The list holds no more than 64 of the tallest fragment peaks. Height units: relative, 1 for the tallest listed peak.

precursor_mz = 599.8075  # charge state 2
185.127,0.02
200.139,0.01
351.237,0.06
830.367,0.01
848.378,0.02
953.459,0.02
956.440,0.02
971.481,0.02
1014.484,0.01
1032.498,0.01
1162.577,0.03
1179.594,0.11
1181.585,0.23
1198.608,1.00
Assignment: QVNYEVDR[+10.0083]R[+10.0083] [0.80]; else something else [0.20]
Annotation: 185.127 is y1, 351.237 is y2, 971.481 is y7, 848.378 is b7, 1014.484 is b8, 830.367 is b7-H2O, 200.139 is a2, 1198.608 is precursor

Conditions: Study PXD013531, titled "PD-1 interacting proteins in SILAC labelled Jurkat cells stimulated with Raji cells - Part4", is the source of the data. Origin (species): Homo sapiens. Protease used: trypsin. The mass spectrometer was Orbitrap Fusion Lumos. Where isotope peaks gave a fragment's charge, it was converted to its singly charged m/z.